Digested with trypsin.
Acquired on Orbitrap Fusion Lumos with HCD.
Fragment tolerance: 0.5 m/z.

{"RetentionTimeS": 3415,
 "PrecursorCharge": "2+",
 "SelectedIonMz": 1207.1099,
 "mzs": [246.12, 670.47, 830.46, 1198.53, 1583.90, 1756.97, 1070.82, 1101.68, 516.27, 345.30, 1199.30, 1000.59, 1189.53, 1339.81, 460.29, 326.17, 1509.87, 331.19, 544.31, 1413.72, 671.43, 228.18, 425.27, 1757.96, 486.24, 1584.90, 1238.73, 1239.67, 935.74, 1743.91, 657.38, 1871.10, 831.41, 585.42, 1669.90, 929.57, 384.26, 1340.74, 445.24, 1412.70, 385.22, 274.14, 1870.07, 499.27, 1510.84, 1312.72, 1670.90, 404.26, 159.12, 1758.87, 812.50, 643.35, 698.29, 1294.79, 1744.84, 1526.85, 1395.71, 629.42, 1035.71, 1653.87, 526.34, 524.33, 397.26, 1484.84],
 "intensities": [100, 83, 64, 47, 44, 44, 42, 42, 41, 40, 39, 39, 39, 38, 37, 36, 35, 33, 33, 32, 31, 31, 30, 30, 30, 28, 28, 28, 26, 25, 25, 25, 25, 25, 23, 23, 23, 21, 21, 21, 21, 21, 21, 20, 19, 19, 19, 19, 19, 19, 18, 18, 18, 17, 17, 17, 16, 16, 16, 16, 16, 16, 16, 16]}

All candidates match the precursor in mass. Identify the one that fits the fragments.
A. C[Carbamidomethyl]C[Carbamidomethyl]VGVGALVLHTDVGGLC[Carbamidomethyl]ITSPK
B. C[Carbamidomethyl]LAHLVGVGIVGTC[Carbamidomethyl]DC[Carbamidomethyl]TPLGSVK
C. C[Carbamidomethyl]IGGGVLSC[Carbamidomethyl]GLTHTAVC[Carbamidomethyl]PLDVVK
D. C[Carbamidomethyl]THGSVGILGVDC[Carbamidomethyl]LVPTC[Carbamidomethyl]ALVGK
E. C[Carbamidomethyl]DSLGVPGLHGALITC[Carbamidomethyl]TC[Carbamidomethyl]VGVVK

C; C[Carbamidomethyl]IGGGVLSC[Carbamidomethyl]GLTHTAVC[Carbamidomethyl]PLDVVK. Matched b and y ions per candidate: 1 for A, 5 for B, 26 for C, 3 for D and 2 for E.

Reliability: 0.99
Fragment assignments: {"y3": 345.30, "y4": 460.29, "y6": 670.47, "y7": 830.46, "y8": 929.57, "y9": 1000.59, "y10": 1101.68, "y11": 1238.73, "y12": 1339.81, "y14": 1509.87, "y15": 1669.90, "y16": 1756.97, "y17": 1870.07, "y17^2": 935.74, "y21^2": 1070.82, "b2": 274.14, "b3": 331.19, "b5": 445.24, "b6": 544.31, "b7": 657.38, "b13": 1312.72, "b14": 1413.72, "b15": 1484.84, "b16": 1583.90, "b17": 1743.91, "y2-18": 228.18, "y7-18": 812.50, "b6-18": 526.34, "b14-18": 1395.71, "a6": 516.27, "a7": 629.42, "a2 or y2": 246.12, "p-18^2": 1198.53, "y6 iso1": 671.43, "y7 iso1": 831.41, "y11 iso1": 1239.67, "y12 iso1": 1340.74, "y14 iso1": 1510.84, "b16 iso1": 1584.90, "y15 iso1": 1670.90, "b17 iso1": 1744.84, "y16 iso1": 1757.96, "y17 iso1": 1871.10}